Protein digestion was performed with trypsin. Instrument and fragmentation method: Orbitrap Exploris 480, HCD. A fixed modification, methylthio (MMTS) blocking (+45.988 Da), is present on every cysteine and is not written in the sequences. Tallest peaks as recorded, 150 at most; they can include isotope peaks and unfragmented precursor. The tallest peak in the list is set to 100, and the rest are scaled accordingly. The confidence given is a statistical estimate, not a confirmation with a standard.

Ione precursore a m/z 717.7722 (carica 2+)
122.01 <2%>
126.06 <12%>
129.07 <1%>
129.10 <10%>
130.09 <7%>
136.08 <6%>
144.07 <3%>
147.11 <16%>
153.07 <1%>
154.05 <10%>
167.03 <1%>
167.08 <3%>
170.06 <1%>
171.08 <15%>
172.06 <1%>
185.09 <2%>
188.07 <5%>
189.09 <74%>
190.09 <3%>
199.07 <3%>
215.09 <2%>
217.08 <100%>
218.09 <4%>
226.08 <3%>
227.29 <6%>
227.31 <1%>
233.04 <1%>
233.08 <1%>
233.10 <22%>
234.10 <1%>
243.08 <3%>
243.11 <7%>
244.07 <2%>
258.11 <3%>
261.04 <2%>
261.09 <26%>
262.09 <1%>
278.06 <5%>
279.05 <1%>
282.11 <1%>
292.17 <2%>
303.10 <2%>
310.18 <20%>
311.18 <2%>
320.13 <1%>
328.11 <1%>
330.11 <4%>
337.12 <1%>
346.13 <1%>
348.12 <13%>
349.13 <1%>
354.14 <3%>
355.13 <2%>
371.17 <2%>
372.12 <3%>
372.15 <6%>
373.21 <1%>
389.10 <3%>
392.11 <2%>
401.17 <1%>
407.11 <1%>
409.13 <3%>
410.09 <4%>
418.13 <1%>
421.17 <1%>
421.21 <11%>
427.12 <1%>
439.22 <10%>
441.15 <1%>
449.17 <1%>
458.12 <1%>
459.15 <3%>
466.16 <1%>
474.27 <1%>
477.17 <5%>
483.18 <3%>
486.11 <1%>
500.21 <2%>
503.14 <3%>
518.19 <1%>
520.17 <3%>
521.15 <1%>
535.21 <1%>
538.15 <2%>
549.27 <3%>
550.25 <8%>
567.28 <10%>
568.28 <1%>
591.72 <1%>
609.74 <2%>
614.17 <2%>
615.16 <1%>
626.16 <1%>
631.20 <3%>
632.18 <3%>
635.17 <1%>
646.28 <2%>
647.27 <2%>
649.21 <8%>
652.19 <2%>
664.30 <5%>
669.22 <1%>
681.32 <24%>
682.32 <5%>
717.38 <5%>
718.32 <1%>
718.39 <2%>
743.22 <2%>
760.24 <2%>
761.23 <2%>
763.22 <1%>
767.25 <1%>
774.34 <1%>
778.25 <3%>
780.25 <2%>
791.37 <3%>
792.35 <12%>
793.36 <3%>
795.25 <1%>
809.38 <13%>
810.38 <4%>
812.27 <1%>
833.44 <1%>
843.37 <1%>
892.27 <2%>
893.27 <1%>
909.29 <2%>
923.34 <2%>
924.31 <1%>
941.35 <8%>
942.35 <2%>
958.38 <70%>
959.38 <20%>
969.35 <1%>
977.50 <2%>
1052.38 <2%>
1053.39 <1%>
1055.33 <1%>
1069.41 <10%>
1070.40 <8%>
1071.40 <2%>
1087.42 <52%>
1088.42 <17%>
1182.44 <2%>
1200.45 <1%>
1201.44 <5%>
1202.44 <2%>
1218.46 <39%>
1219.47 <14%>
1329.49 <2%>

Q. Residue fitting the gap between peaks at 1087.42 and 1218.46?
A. The residue mass of methionine (M) is 131.04, which matches the gap of 131.04.

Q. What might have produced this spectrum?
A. SEMECQNQEYK (near certain)

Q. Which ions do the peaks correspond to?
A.
y1-H2O	129.10
y1-NH3	130.09
immonium Y	136.08
y1	147.11
a2	189.09
a2 isotope	190.09
b2-H2O	199.07
b2	217.08
b2 isotope	218.09
int(EM-CO)	233.10
int(EM-CO) isotope	234.10
int(EM-H2O)	243.08
int(QN)	243.11
int(QE)	258.11
int(EC-H2O)	261.04
int(EM)	261.09
int(EM) isotope	262.09
int(CQ)	278.06
int(EC)	279.05
y2-H2O	292.17
y2	310.18
y2 isotope	311.18
a3	320.13
b3-H2O	330.11
b3	348.12
b3 isotope	349.13
int(NQE-H2O)	354.14
int(QNQ)	371.17
int(NQE)	372.15
int(ECQ-H2O)	389.10
int(CQN)	392.11
int(ECQ)	407.11
int(MEC)	410.09
int(QEY)	421.17
y3-H2O	421.21
y3	439.22
a4	449.17
b4-H2O	459.15
b4	477.17
int(QNQE)	500.21
int(CQNQ)	520.17
int(ECQN)	521.15
y8-H2O++	535.21
int(MECQ)	538.15
y4-H2O	549.27
y4-NH3	550.25
y4	567.28
y4 isotope	568.28
y9++	609.74
b5	626.16
y5-NH3	664.30
y5	681.32
y5 isotope	682.32
y6-H2O	791.37
y6-NH3	792.35
y6-NH3 isotope	793.36
y6	809.38
y6 isotope	810.38
y7-NH3	941.35
y7	958.38
y7 isotope	959.38
y8-H2O	1069.41
y8-NH3	1070.40
y8-NH3 isotope	1071.40
y8	1087.42
y8 isotope	1088.42
y9-H2O	1200.45
y9-NH3	1201.44
y9-NH3 isotope	1202.44
y9	1218.46
y9 isotope	1219.47
y10-H2O	1329.49

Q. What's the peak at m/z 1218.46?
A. m/z 1218.46, ion y9, the last 9 residues (MECQNQEYK), charge 1+.

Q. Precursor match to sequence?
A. Theoretical m/z = 717.7703, thus error = +2.6 ppm.